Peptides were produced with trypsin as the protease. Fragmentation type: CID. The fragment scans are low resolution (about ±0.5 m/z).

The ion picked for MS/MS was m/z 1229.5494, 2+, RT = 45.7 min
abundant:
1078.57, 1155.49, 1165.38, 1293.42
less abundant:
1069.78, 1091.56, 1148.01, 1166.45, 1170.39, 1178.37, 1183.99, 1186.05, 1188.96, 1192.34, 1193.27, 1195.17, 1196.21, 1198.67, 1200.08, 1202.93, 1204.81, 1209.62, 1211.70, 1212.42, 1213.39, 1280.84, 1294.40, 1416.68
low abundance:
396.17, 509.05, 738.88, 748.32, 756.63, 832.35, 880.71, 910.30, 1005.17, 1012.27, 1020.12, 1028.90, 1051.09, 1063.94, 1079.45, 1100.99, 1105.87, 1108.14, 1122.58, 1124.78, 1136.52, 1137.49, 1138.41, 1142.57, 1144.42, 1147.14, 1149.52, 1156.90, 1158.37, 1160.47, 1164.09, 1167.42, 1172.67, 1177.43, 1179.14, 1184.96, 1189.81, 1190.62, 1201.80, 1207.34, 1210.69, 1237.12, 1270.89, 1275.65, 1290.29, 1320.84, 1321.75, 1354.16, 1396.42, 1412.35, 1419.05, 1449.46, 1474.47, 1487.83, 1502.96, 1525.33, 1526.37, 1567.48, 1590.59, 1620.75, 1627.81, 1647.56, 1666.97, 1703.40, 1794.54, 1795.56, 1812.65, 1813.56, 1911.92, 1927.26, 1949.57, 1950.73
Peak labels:
y11 1165.38
y17 1812.65
y18 1949.57
b3 396.17
b4 509.05
b6 832.35
b10 1178.37
b11 1293.42
b15 1703.40
b19 2+ 1078.57
b10-H2O 1160.47
b12-H2O 1412.35
y11 13C 1166.45
b11 13C 1294.40
y17 13C 1813.56
y18 13C 1950.73
Candidates:
  [Gln->pyro-Glu]-QFHLHWGSSDDHGSEHTVDGVK (0.99)
Modifications: cyclisation to pyroglutamate on the N-terminus
Calculated monoisotopic mass: 2457.0734 Da
Mass error: +4.4 ppm
Explained intensity: 25%
Neutral mass: 2457.084 Da
Stretches of unproven order: Q1-H3, G7-D10, H12-E15, H16-D19, G20-K22